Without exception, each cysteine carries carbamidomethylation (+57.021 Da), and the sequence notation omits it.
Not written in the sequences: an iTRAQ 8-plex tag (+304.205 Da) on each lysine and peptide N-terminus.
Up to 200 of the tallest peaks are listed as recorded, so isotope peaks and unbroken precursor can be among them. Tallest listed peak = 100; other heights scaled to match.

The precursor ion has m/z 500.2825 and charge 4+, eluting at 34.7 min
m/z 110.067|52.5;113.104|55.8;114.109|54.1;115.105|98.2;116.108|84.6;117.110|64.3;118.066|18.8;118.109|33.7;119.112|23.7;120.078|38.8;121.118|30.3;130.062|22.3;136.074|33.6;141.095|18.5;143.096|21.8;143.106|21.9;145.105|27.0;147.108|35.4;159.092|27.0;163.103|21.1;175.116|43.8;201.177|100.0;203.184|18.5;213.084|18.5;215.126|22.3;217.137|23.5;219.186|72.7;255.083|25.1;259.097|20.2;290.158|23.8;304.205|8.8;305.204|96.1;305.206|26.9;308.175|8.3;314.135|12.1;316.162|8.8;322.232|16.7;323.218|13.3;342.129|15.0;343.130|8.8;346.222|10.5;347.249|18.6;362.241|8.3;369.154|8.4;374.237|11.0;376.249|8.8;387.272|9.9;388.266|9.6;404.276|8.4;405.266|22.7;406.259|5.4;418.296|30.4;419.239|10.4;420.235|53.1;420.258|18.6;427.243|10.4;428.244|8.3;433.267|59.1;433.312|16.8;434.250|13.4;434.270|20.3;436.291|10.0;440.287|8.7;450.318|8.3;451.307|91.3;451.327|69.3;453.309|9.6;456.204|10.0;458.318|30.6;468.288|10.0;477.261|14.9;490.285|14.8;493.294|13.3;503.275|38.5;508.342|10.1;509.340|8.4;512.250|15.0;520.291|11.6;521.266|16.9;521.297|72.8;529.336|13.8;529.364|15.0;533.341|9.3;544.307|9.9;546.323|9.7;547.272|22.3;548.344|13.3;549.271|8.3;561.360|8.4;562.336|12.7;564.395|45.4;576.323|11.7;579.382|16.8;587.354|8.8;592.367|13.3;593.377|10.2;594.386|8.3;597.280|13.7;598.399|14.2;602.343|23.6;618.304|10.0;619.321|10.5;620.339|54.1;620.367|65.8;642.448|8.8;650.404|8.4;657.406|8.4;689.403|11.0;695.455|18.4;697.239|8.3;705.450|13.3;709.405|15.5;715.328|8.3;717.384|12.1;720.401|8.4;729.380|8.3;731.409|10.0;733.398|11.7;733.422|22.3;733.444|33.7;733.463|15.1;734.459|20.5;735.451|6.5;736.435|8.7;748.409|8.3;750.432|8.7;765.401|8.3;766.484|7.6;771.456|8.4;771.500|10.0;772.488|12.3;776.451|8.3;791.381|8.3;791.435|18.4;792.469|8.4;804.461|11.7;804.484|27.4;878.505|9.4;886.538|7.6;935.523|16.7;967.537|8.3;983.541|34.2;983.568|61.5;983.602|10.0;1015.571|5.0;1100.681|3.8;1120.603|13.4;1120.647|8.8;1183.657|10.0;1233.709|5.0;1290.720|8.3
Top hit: QAGFGIHPDEIAAIVR (highly likely, 90%)
Molecular formula: C83[13C]7H144N25[15N]O25
Calculated monoisotopic mass: 1997.1001 Da
Backbone bonds with an ion: 9 of 15
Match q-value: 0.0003
Neutral mass: 1997.101 Da
Order taken from the database: A2-F4, P8-D9, E10-I11, I14-V15
Explained peaks:
y_1 175.116
y_3 387.272
y_5 529.336
y_7 771.456
y_9 983.541
y_10 1120.603
y_12 1290.720
b_1 433.267
b_5 765.401
b_6 878.505
b_7 1015.571
b_3-NH3 544.307
a_1 405.266
a_3 533.341
reporter 113.104
reporter 114.109
reporter 115.105
reporter 116.108
reporter 117.110
reporter 118.109
reporter 119.112
reporter 121.118
b_1 isotope 434.270

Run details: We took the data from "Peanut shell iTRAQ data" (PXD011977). Material from Arachis hypogaea was analysed. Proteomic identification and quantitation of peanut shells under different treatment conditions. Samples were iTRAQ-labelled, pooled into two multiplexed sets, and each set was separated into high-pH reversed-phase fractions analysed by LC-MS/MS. Conditions of this sample: run type: fraction series; material: shell; extract: high-pH reversed-phase peptide fraction; itraq channels: mixed treatment conditions. Proteolysis was carried out with trypsin. Instrument: TripleTOF 5600.